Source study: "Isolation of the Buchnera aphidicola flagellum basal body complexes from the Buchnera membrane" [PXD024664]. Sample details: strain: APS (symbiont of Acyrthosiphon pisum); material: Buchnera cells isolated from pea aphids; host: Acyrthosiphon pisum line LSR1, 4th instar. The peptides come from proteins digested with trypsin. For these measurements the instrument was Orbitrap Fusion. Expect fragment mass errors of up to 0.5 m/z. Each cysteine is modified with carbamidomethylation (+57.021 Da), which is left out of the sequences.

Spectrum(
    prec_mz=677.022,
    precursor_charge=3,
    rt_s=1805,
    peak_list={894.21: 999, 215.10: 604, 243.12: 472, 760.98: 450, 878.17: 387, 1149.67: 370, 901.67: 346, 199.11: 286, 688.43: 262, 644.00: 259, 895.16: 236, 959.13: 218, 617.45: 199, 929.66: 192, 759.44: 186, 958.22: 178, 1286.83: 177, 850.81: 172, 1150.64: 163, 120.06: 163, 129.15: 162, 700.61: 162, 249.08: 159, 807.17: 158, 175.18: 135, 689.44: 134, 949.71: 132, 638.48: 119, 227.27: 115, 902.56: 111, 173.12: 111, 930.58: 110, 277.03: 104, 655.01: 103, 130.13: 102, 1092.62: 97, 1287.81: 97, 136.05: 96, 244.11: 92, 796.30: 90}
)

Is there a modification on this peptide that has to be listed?
No, there is none to report.

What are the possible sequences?
LESSGGVIHGYGLAASQLNR
Estimated confidence: 99%

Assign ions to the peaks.
y_1 (175.18); y_5 (617.45); y_6 (688.43); y_7 (759.44); y_9 (929.66); y_10 (1092.62); y_11 (1149.67); y_12 (1286.83); y_12^2 (644.00); y_13^2 (700.61); y_16^2 (807.17); y_17^2 (850.81); y_18^2 (894.21); b_2 (243.12); y_19-H2O^2 (949.71); a_2 (215.10); immonium Y (136.05); y_6 13C (689.44); y_9 13C (930.58); y_11 13C (1150.64); y_12 13C (1287.81)

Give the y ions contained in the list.
y1, y5, y6, y7, y9, y10, y11, y12, y13, y16, y17 and y18.

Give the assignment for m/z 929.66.
Ion: y_9. m/z: 929.66. Corresponds to the last 9 residues (GLAASQLNR), charge 1+.

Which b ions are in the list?
b2.